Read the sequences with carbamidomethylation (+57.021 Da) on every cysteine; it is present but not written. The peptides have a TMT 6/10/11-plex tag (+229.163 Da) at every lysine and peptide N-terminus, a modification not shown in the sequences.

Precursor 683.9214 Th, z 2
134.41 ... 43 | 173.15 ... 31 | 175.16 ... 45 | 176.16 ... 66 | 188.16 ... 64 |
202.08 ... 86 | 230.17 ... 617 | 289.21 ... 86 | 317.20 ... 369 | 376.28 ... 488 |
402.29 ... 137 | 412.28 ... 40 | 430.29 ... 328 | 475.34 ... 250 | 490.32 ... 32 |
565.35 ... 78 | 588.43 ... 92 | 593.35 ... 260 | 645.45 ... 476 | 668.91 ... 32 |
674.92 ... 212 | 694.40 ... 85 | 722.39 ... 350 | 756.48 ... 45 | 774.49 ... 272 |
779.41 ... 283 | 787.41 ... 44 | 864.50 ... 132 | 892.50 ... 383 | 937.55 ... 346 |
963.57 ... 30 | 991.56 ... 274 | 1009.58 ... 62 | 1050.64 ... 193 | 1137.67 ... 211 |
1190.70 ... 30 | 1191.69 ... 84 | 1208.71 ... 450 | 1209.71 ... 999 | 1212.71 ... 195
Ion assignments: 376.28 y1; 475.34 y2; 588.43 y3; 645.45 y4; 774.49 y5; 937.55 y6; 1050.64 y7; 317.20 b1; 430.29 b2; 593.35 b3; 722.39 b4; 779.41 b5; 892.50 b6; 991.56 b7; 756.48 y5-H2O; 412.28 b2-H2O; 289.21 a1; 402.29 a2; 565.35 a3; 694.40 a4; 864.50 a6; 963.57 a7; 674.92 precursor-H2O^2+; 230.17 cleaved tag
Proposed peptide: SLYEGLVK (prob. 99%)
Chemical formula: C58[13C]8H109N11[15N]2O17
Monoisotopic mass: 1365.8273 Da
Explained intensity: 70%
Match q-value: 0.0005
Stretches of unproven order: none

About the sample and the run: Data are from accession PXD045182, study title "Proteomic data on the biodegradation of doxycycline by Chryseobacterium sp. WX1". Sample origin: Chryseobacterium sp. P567. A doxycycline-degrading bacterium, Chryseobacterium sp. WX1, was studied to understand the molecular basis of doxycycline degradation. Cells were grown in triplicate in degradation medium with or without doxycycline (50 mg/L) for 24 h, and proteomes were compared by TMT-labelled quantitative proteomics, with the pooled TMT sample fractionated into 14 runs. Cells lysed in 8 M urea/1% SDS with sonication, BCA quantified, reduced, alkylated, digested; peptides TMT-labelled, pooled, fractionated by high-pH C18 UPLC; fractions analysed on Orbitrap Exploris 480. Sample conditions: strain: WX1; material: cells; time: 24 h; medium: doxycycline degradation medium. Proteolysis: trypsin. Instrument = Orbitrap Exploris 480; fragmentation = HCD.